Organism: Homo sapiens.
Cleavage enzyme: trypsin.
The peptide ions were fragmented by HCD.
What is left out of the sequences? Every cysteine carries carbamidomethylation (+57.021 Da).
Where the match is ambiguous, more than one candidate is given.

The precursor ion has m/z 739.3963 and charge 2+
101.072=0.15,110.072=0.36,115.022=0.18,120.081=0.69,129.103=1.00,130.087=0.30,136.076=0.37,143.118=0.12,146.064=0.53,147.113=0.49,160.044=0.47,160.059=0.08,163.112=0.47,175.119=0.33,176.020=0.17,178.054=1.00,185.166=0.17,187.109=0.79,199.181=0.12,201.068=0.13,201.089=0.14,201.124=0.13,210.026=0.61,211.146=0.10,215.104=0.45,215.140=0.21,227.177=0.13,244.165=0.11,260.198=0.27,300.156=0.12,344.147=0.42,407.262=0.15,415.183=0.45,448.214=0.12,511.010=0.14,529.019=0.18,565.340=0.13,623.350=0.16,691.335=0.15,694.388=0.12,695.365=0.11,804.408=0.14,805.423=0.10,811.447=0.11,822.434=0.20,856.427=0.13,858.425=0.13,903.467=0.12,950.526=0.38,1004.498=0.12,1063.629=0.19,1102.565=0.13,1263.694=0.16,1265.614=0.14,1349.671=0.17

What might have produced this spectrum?
DVEALKQEASFLK
Match probability: 0.99

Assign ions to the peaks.
101.072 -> imm(Q) | 120.081 -> imm(F) | 129.103 -> y1-H2O | 130.087 -> y1-NH3 | 147.113 -> y1 | 187.109 -> a2 | 215.104 -> b2 | 260.198 -> y2 | 300.156 -> int VEA | 344.147 -> b3 | 407.262 -> y3 | 415.183 -> b4 | 565.340 -> y5 | 623.350 -> y11-H2O^2 | 694.388 -> y6 | 805.423 -> y7-NH3 | 822.434 -> y7 | 950.526 -> y8 | 1063.629 -> y9 | 1263.694 -> y11